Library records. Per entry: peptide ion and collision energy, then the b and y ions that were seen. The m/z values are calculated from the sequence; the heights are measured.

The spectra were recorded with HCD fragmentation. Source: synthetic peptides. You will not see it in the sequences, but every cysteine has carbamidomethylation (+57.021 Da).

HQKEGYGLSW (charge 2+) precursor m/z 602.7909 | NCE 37
205.097=100 (y1)
266.125=54 (b2)
290.646=2 (b5 2+)
292.129=92 (y2)
394.220=6 (b3)
400.688=3 (b7 2+)
405.213=1 (y3)
457.230=3 (b8 2+)
500.746=5 (b9 2+)
523.262=4 (b4)
580.284=8 (b5)
682.320=1 (y6)
743.347=8 (b6)
800.369=19 (b7)
913.453=12 (b8)
939.457=5 (y8)
1000.485=6 (b9)
1067.516=2 (y9)

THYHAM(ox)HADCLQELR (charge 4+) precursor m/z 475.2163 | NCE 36
175.119=67 (y1)
239.114=100 (b2)
273.156=7 (y4 2+)
288.203=98 (y2)
360.815=22 (b9 3+)
402.177=40 (b3)
409.713=16 (y6 2+)
417.246=84 (y3)
447.687=43 (b7 2+)
483.206=12 (b8 2+)
539.236=9 (b4)
540.719=84 (b9 2+)
545.304=95 (y4)
610.273=12 (b5)
620.735=20 (b10 2+)
658.388=8 (y5)
757.309=16 (b6)
818.419=5 (y6)

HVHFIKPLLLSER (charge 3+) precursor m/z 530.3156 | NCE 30
175.119=16 (y1)
237.135=37 (b2)
261.135=2 (b4 2+)
304.162=2 (y2)
317.677=2 (b5 2+)
374.194=7 (b3)
381.724=6 (b6 2+)
391.194=12 (y3)
414.253=38 (y7 2+)
430.250=8 (b7 2+)
478.300=11 (y8 2+)
486.793=7 (b8 2+)
504.278=33 (y4)
521.262=24 (b4)
543.335=5 (b9 2+)
608.377=8 (y10 2+)
617.362=51 (y5)
634.346=35 (b5)
676.906=51 (y11 2+)
726.440=8 (y12 2+)
730.446=25 (y6)
762.441=11 (b6)
827.499=100 (y7)
955.594=13 (y8)
1068.678=13 (y9)
1215.746=3 (y10)

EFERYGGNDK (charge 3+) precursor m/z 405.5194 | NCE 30
147.113=43 (y1)
217.106=1 (y4 2+)
245.616=1 (y5 2+)
262.140=35 (y2)
277.118=1 (b2)
327.148=1 (y6 2+)
376.183=14 (y3)
405.199=100 (y7 2+)
433.204=36 (y4)
469.720=79 (y8 2+)
490.226=67 (y5)
543.254=17 (y9 2+)
653.289=22 (y6)

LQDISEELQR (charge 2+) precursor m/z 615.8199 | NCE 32
175.119=19 (y1)
242.150=48 (b2)
303.178=2 (y2)
357.177=19 (b3)
416.262=6 (y3)
545.304=11 (y4)
559.278=2 (y9 2+)
674.347=16 (y5)
686.336=3 (b6)
761.379=49 (y6)
874.463=10 (y7)
928.462=1 (b8)
989.490=100 (y8)
1117.548=8 (y9)